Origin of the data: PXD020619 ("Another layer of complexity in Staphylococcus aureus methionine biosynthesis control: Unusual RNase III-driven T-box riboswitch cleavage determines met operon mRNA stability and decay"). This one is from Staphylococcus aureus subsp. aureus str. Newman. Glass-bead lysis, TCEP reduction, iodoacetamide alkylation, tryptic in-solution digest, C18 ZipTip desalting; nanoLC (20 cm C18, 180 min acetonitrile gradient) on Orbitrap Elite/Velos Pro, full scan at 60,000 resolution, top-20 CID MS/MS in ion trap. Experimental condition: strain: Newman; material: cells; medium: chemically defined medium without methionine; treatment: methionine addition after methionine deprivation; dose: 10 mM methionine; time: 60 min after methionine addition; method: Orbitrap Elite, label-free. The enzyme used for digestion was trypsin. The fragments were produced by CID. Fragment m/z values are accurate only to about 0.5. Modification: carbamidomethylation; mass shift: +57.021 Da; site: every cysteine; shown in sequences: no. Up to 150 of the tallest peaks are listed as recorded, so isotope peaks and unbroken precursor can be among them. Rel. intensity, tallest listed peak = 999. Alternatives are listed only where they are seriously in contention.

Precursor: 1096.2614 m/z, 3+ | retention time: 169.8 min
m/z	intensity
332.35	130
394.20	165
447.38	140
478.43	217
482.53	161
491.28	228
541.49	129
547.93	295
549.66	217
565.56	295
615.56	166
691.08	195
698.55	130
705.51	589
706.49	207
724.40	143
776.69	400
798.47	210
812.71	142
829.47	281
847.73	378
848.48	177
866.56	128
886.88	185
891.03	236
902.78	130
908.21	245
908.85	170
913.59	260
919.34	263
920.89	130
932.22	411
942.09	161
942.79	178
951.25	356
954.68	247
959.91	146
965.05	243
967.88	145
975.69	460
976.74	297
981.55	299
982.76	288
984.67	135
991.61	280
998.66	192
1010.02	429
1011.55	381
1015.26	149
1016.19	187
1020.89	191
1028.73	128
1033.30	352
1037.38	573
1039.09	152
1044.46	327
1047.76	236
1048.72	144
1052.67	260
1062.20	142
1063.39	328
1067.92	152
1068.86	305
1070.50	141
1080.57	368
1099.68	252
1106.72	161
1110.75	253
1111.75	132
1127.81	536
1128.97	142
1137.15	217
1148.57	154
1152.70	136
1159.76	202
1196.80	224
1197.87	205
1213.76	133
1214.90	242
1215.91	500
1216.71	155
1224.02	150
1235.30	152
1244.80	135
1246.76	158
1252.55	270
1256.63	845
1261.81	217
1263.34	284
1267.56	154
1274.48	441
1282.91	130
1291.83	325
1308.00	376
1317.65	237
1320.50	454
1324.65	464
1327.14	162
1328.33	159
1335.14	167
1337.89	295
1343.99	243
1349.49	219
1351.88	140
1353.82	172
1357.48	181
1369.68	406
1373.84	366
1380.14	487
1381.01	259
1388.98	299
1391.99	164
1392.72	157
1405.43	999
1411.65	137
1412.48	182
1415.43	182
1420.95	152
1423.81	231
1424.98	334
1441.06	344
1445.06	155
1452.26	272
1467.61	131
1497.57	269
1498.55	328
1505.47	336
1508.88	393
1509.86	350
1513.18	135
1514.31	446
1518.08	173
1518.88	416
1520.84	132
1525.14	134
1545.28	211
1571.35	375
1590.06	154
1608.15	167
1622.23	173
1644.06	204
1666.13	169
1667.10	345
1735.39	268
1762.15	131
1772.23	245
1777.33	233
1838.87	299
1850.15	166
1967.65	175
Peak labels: 478.43 [y4+], 549.66 [y5+ +A], 705.51 [y7+ +GV], 776.69 [y8+ +A], 847.73 [y9+ +A], 1508.88 [y15+], 1622.23 [y16+ +I], 1037.38 [y20++], 1080.57 [y21++ +S], 1308.00 [y26++], 1420.95 [y28++ +PE], 447.38 [b4+], 829.47 [b8+], 1127.81 [b11+ +NAL], 1214.90 [b12+ +S], 1666.13 [b16+], 1256.63 [b24++], 1291.83 [b25++ +A], 1320.50 [b26++ +G], 1369.68 [b27++ +V], 1405.43 [b28++ +A], 1514.31 [b30++ +FA], 1110.75 [b11-NH3+], 1196.80 [b12-H2O+], 1505.47 [b30-H2O++], 1099.68 [b21++ or a11+], 706.49 [y7+ isotope], 1111.75 [b11-NH3+ isotope], 1128.97 [b11+ isotope], 1197.87 [b12-H2O+ isotope], 1509.86 [y15+ isotope]
Proposed peptides:
1. GNQFPEGVNALSPQIIIGAQYIQ(deam)AAGVAFALK	55%
2. GNQFPEGVNALSPQIIIGAQ(deam)YIQAAGVAFALK	25%
Measured neutral mass: 3285.762 Da